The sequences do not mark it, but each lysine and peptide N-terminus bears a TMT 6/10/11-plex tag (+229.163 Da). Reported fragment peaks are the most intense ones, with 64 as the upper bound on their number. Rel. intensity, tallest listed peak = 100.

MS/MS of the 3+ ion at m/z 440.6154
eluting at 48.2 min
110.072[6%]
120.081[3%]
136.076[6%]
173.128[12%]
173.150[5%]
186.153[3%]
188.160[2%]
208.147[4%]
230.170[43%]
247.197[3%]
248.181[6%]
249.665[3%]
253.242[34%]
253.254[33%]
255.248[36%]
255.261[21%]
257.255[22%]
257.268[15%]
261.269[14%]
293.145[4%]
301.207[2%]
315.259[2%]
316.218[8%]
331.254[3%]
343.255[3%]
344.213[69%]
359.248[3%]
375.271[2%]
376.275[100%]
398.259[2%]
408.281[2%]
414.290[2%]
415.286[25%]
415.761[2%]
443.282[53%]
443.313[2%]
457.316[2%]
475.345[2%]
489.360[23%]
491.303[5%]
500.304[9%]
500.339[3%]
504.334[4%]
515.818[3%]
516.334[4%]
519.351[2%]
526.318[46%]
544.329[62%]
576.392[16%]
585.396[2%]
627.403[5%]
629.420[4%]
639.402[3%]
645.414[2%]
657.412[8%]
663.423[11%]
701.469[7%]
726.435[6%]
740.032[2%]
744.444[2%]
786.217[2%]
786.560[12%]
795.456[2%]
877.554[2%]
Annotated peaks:
376.275 y1 +K
489.360 y2 +I
576.392 y3 +S
663.423 y4 +S
877.554 y6 +TL
344.213 b1 +N
443.282 b2 +V
544.329 b3 +T
657.412 b4 +L
744.444 b5 +S
359.248 y1-NH3
645.414 y4-H2O
526.318 b3-H2O
639.402 b4-H2O
726.435 b5-H2O
316.218 a1
415.286 a2
516.334 a3
629.420 a4
230.170 tag ion
Shortlist: {"NVTLSSIK": "99%"}
Modified residues: only the fixed ones | Chemical formula: C53[13C]8H108N12[15N]2O17 | Monoisotopic mass: 1318.8226 Da | Error: +1.3 ppm | Backbone bonds with an ion: 7 of 7 | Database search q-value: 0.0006 | Protein match: Acetyltransferase component of pyruvate dehydrogenase complex (KIW84_045811, A0A9D5AXP6) | Position in protein: 270-277 | Organism: Pisum sativum | Neutral mass: 1318.824 Da | Order not fixed by the main ion series: none

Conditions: Sample species: Lathyrus oleraceus subsp. oleraceus. The sample: material: seed protein isolate. The proteins were cleaved with trypsin. Mass spectrometer used: Q Exactive.